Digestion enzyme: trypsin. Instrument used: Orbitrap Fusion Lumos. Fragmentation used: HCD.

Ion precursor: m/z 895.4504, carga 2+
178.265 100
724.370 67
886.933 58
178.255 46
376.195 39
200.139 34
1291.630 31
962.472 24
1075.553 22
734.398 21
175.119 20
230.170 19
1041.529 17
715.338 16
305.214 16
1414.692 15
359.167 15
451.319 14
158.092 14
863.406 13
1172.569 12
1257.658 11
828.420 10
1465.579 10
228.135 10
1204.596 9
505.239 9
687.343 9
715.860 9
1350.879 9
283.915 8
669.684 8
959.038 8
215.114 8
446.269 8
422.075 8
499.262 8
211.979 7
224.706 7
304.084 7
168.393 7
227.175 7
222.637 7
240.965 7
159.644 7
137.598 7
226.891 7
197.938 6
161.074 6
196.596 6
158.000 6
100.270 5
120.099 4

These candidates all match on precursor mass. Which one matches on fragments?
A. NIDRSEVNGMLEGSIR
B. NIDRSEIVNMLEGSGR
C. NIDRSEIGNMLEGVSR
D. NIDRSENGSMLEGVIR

Option B. Number of matched b and y ions: 8 for A, 16 for B, 10 for C and 8 for D.

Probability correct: 0.99
Peak annotations:
158.092	y1-NH3
175.119	y1
200.139	a2
215.114	y2-NH3
228.135	b2
359.167	y4-NH3
376.195	y4
499.262	b4
505.239	y5
687.343	a6
715.338	b6
715.860	y13-NH3++
724.370	y13++
828.420	b7
863.406	y8
886.933	p-NH3++
962.472	y9
1041.529	b9
1075.553	y10
1172.569	b10
1204.596	y11
1291.630	y12
1414.692	b12